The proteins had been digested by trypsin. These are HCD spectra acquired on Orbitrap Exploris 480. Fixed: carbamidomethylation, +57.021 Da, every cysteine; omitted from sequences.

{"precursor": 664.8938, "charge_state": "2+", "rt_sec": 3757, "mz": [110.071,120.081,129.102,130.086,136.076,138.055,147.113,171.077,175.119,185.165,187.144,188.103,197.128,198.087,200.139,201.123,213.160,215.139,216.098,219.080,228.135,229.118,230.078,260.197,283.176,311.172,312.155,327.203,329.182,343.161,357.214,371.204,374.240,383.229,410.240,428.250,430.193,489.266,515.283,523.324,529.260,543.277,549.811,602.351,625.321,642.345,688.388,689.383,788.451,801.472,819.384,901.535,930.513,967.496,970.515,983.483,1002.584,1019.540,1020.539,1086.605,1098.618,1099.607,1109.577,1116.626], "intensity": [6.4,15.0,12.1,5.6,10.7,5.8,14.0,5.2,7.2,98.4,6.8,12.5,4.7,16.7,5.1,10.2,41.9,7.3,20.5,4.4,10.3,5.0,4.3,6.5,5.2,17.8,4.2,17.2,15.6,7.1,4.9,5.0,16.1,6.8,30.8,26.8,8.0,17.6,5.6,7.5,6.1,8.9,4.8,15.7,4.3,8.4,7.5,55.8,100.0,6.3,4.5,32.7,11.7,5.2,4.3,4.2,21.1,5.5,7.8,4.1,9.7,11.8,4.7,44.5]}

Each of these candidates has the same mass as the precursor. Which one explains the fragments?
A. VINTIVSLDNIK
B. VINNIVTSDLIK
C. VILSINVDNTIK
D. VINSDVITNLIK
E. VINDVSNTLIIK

Best fit: A
b and y ion matches: 13 for A, 6 for B, 5 for C, 7 for D and 6 for E.

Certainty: near certain, 99%
Explained peaks: 147.113 = y1, 260.197 = y2, 374.240 = y3, 489.266 = y4, 602.351 = y5, 689.383 = y6, 788.451 = y7, 901.535 = y8, 1002.584 = y9, 1116.626 = y10, 213.160 = b2, 327.203 = b3, 428.250 = b4, 129.102 = y1-H2O, 130.086 = y1-NH3, 357.214 = y3-NH3, 1098.618 = y10-H2O, 1099.607 = y10-NH3, 549.811 = y10-H2O++, 410.240 = b4-H2O, 523.324 = b5-H2O, 185.165 = a2, 187.144 = int TI-CO, 188.103 = int NT-CO, 197.128 = int TI-H2O, 198.087 = int NT-H2O, 200.139 = int IN-CO, 201.123 = int SL, 215.139 = int TI, 216.098 = int NT, 228.135 = int IN, 229.118 = int LD, 230.078 = int DN, 311.172 = int INT-H2O, 329.182 = int INT, 343.161 = int LDN, 430.193 = int SLDN